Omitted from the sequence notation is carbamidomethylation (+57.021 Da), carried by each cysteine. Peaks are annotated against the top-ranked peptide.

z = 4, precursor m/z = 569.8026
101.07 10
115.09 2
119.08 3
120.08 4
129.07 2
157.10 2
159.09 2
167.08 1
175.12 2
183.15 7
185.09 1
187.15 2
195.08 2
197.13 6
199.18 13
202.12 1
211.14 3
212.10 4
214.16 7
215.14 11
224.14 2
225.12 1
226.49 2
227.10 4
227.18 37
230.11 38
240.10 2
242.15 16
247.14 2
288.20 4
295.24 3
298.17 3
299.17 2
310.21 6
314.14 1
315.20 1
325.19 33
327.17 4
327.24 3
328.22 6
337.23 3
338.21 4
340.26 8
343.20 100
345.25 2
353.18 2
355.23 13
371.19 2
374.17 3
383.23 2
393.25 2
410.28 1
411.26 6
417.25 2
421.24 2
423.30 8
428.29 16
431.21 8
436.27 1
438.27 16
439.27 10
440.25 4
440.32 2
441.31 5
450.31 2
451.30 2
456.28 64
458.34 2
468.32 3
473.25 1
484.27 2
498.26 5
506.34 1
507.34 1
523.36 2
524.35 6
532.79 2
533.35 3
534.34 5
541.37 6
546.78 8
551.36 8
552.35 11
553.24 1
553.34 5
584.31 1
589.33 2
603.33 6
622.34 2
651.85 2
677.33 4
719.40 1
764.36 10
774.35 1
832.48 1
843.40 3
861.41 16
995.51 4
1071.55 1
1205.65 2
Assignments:
- 120.08: Imm-F
- 159.09: Imm-W
- 175.12: y1
- 288.20: y2
- 374.17: y6-NH3++
- 417.25: y3
- 431.21: y7++
- 436.27: b4
- 498.26: b8++
- 546.78: b9++
- 584.31: y10-NH3++
- 603.33: b10++
- 622.34: b5
- 651.85: b11++
- 677.33: y5
- 719.40: b6
- 764.36: y6
- 843.40: y7-H2O
- 861.41: y7
- 995.51: b8
- 1071.55: y9
- 1205.65: b10
Peptide: GKHIWPEFPLPLPSEMEIR
Confidence in the match: fairly confident, 90%
Theoretical neutral mass: 2275.1823 Da
Precursor error: -0.5 ppm
Bonds covered: 13 of 18
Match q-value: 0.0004
Organism: Saccharomyces cerevisiae
Precursor neutral mass: 2275.181 Da
Order not fixed by the main ion series: G1-I4, E7-F8, E15-M16

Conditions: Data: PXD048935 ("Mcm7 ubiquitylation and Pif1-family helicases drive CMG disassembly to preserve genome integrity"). The sample originates from Saccharomyces cerevisiae. The study asks which proteins partner with the F-box protein Dia2 of the SCF-Dia2 ubiquitin ligase in budding yeast, and which partners depend on the Dia2 TPR domain. Protein A-tagged Dia2 or Dia2∆TPR was immunoprecipitated from S-phase cell extracts. Controls were TAP tag alone and TAP-tagged Sld5 of the CMG helicase. Proteolysis was carried out with trypsin. Measurements were performed with Orbitrap Exploris 480 as the instrument.